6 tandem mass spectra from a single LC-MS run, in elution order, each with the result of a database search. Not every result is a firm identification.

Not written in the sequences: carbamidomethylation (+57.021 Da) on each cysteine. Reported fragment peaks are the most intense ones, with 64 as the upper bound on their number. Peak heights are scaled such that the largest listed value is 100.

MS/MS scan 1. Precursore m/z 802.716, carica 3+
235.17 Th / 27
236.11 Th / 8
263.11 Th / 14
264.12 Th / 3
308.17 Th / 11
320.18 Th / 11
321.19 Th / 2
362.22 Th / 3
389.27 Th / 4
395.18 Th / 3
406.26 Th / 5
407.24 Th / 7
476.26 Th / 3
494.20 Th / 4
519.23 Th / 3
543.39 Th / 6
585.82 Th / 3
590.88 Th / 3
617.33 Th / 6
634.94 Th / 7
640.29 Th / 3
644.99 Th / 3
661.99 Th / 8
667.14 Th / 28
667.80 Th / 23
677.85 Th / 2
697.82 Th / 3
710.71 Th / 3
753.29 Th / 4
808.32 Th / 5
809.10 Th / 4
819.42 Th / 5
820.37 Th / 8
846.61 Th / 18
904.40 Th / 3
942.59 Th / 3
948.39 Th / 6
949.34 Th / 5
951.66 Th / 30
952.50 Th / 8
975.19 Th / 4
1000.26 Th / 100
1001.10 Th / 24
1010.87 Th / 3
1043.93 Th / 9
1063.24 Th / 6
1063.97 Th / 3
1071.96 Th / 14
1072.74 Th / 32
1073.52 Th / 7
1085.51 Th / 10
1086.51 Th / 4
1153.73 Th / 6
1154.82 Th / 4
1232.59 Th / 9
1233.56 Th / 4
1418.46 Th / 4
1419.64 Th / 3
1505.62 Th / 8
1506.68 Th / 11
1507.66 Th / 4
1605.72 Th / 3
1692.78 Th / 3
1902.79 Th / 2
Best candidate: VYGSPPISVSWFHEGN[+0.9840]EISSGR
Confidence in the match: 85%
Next best: none of these (confidence 15%)
Theoretical neutral mass: 2405.1288 Da
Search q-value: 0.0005
Species: Homo sapiens
Residues whose order the peaks leave open: V1-Y2, P6-I7, S10-W11, F12-E14, G15-E17, S19-R22
Peak assignments:
a2: 235.17
b2: 263.11
b3: 320.18
y4: 406.26
b4: 407.24
a5: 476.26
y5: 519.23
y11++: 617.33
y8: 820.37
y15++: 846.61
y18++: 1000.26
y19++: 1043.93
y20++: 1072.74
y13: 1506.68
y13 13C: 1507.66
y14: 1605.72
y15: 1692.78
y17: 1902.79

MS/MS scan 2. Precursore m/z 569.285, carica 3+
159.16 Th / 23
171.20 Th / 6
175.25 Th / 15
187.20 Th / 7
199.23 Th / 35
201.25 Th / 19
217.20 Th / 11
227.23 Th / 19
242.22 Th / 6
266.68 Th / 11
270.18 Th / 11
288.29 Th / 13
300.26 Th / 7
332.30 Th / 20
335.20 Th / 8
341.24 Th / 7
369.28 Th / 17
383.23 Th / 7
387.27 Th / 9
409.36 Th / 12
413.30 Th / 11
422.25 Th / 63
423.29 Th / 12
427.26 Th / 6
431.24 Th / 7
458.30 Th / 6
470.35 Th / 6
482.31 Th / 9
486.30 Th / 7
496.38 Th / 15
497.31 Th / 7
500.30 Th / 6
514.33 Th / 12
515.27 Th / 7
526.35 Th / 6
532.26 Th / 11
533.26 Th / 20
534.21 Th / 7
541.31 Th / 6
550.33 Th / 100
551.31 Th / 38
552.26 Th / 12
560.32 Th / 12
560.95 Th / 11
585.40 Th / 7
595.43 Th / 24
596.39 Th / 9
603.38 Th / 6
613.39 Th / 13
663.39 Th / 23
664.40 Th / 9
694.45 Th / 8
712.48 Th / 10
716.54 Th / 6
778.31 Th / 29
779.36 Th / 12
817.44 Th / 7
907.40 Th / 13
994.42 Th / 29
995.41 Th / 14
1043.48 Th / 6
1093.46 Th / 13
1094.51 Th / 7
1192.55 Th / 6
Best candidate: LLWTVVSEDIQSCR
Confidence in the match: 90%
Theoretical neutral mass: 1704.8505 Da
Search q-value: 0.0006
Species: Homo sapiens
Residues whose order the peaks leave open: none
Peak assignments:
W immonium: 159.16
y1: 175.25
a2: 199.23
b2: 227.23
y5++: 332.30
y2: 335.20
b3: 413.30
y3: 422.25
y3 13C: 423.29
a4: 486.30
b4-H2O: 496.38
b4-H2O 13C: 497.31
b4: 514.33
y4-H2O: 532.26
y4-NH3: 533.26
y4-NH3 13C: 534.21
y4: 550.33
y4 13C: 551.31
a5: 585.40
b5-H2O: 595.43
b5-H2O 13C: 596.39
b5: 613.39
y5: 663.39
y5 13C: 664.40
b6-H2O: 694.45
b6: 712.48
y6: 778.31
y6 13C: 779.36
y7: 907.40
y8: 994.42
y8 13C: 995.41
b9: 1043.48
y9: 1093.46
y9 13C: 1094.51
y10: 1192.55

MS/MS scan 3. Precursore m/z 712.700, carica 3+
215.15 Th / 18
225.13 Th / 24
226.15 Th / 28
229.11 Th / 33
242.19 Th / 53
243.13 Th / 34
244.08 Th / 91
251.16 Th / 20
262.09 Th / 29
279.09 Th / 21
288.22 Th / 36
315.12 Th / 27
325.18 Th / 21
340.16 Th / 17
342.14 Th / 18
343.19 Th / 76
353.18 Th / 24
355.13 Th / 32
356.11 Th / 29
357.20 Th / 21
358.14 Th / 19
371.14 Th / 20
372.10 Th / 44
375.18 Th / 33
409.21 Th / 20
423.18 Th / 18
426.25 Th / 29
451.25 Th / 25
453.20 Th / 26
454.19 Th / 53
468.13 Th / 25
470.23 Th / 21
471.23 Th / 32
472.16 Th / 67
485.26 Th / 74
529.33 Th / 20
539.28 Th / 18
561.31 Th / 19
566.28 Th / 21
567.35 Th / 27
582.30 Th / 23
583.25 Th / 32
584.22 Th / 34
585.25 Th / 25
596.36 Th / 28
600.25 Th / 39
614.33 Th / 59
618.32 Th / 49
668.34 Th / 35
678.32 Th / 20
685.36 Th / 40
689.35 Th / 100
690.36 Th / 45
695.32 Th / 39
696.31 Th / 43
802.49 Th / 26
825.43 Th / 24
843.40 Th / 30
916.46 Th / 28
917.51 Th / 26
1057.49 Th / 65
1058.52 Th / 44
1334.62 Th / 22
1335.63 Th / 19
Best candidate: SLIHYAGTVDYNIAGWLDK
Confidence in the match: 99%
Theoretical neutral mass: 2135.0688 Da
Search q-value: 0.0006
Species: Homo sapiens
Peptide ends: one end was not made by the enzyme
Residues whose order the peaks leave open: S1-H4, G7-V9, D18-K19
Peak assignments:
b4++: 226.15
y2: 262.09
b6++: 343.19
y3: 375.18
b4: 451.25
b9++: 472.16
b10++: 529.33
y4: 561.31
b5-H2O: 596.36
b5: 614.33
y5: 618.32
b6: 685.36
y6: 689.35
y6 13C: 690.36
y7: 802.49
b8-H2O: 825.43
b8 or y15++: 843.40
y8: 916.46
b10: 1057.49
b10 13C: 1058.52
b12: 1334.62
b12 13C: 1335.63

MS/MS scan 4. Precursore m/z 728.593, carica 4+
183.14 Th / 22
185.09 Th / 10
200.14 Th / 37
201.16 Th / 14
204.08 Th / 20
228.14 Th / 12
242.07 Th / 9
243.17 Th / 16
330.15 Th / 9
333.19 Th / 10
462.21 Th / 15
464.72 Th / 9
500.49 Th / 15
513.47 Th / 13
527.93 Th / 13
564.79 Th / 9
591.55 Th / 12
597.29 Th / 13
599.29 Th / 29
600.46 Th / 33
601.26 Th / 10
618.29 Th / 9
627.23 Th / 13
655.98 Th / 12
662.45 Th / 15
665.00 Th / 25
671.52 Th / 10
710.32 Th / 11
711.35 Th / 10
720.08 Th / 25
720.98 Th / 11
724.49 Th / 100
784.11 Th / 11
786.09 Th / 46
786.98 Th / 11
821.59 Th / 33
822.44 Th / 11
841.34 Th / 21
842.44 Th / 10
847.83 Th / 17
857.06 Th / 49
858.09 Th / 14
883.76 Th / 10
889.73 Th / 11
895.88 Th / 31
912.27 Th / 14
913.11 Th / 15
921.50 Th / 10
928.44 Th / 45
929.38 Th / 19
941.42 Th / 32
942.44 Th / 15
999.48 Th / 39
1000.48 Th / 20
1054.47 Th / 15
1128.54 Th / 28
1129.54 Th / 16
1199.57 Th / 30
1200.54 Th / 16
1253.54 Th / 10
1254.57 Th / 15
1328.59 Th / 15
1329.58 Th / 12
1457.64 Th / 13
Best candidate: QLEAEKMELQ[-17.0265]SALEEAEASLEHEEGK
Confidence in the match: 65%
Next best: none of these (confidence 35%)
Peak assignments:
y2: 204.08
b2: 242.07
y3: 333.19
y4: 462.21
y8++: 464.72
y9++: 500.49
y10++: 564.79
y5: 599.29
y11++: 600.46
y12++: 665.00
b12++: 671.52
y6-H2O: 710.32
p-H2O++++: 724.49
y14++: 786.09
y15++: 821.59
y7: 841.34
y7 13C: 842.44
y23+++ or b15-H2O++: 847.83
b15++: 857.06
y8: 928.44
y8 13C: 929.38
b8-H2O: 941.42
y9: 999.48
y9 13C: 1000.48
b9-H2O: 1054.47
y10: 1128.54
y10 13C: 1129.54
y11: 1199.57
y11 13C: 1200.54
b11-NH3: 1253.54
y12: 1328.59
y12 13C: 1329.58
y13: 1457.64

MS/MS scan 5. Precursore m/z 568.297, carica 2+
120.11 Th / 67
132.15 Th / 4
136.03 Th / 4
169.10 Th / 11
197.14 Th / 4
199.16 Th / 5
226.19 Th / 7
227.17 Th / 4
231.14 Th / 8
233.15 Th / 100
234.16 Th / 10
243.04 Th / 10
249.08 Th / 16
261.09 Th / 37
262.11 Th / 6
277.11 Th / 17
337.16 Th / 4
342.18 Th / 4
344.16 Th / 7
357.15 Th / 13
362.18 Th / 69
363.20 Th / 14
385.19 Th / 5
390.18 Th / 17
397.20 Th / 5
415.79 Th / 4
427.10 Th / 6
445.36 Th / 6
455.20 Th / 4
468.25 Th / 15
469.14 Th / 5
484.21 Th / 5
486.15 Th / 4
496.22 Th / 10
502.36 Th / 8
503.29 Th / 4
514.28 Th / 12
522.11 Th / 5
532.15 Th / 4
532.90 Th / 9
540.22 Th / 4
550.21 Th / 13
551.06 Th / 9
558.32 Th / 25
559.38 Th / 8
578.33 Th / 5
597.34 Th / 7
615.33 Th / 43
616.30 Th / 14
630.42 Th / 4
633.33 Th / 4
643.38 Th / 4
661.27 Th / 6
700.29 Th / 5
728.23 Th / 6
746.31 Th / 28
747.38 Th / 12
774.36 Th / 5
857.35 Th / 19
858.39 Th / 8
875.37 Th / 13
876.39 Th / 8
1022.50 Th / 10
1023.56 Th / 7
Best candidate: IFEMGPVFT[-18.0106]L
Confidence in the match: 75%
Next best: none of these (confidence 25%)
Peak assignments:
F immonium: 120.11
y1: 132.15
y2-H2O: 197.14
a2: 233.15
b2-H2O: 243.04
b2: 261.09
y3-H2O: 344.16
y3 or a3: 362.18
b3: 390.18
y5-H2O: 540.22
a5: 550.21
y5: 558.32
b5: 578.33
y6-H2O: 597.34
y6: 615.33
y6 13C: 616.30
y7: 746.31
y7 13C: 747.38
b7: 774.36
y8-H2O: 857.35
y8-H2O 13C: 858.39
y8: 875.37
y8 13C: 876.39
y9: 1022.50
y9 13C: 1023.56

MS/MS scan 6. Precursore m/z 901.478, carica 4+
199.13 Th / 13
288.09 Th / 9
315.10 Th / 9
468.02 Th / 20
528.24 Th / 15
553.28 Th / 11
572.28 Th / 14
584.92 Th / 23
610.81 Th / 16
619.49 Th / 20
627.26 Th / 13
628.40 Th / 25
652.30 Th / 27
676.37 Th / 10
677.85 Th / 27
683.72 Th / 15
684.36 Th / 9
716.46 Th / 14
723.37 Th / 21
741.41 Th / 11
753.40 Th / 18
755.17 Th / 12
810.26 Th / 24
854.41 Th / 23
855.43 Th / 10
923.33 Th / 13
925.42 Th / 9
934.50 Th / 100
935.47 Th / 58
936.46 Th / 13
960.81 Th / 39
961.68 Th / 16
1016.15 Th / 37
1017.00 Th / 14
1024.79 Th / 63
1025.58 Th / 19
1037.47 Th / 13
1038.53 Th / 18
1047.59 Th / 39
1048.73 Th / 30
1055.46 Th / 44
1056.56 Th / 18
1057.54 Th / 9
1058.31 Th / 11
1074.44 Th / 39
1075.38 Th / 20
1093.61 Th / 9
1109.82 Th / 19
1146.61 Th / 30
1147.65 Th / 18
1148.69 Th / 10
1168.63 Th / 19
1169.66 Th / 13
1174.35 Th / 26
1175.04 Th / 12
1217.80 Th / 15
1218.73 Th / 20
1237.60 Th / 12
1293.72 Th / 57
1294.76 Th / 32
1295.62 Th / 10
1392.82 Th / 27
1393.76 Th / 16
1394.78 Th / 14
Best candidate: LPENVVAMSNLSEAVQDADLLVFVIPHQFIHR with an M+1 precursor
Confidence in the match: 90%
Theoretical neutral mass: 3600.8763 Da
Species: Homo sapiens
Residues whose order the peaks leave open: L1-V5, S9-N10, Q16-L20, P26-Q28, F29-R32
Peak assignments:
b5: 553.28
y4: 572.28
b6: 652.30
y18+++: 716.46
b7: 723.37
y12++: 753.40
b8: 854.41
b8 13C: 855.43
y7: 934.50
y7 13C: 935.47
y16++ or y25+++: 960.81
y17++: 1024.79
b10-H2O: 1037.47
b10-NH3: 1038.53
y8: 1047.59
y8 13C: 1048.73
b10: 1055.46
b10 13C: 1056.56
y18++: 1074.44
y19++: 1109.82
y9: 1146.61
y9 13C: 1147.65
b11: 1168.63
b11 13C: 1169.66
y20++: 1174.35
y21++: 1217.80
b12-H2O: 1237.60
y10: 1293.72
y10 13C: 1294.76
y11: 1392.82
y11 13C: 1393.76

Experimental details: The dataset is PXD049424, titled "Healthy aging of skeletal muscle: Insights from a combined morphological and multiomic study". Sampled organism(s): Homo sapiens. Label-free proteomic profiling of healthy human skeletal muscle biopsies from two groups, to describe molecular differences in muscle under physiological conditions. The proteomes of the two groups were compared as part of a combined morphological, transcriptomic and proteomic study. Cryosections lysed in SDS buffer with sonication, reduced (TCEP), alkylated (IAA), S-Trap trypsin digestion; nano-LC C18 120 min gradient, DIA acquisition on Orbitrap with iRT standards; MaxQuant library-based LFQ. Experimental condition: material: skeletal muscle biopsy; clinical group: healthy (no neuromuscular disorder); extract: whole tissue protein lysate, tryptic digest. The digest was prepared with trypsin. Run on Orbitrap Fusion Lumos, fragmented with HCD. Fragment masses are of low resolution, good to about 0.5 m/z.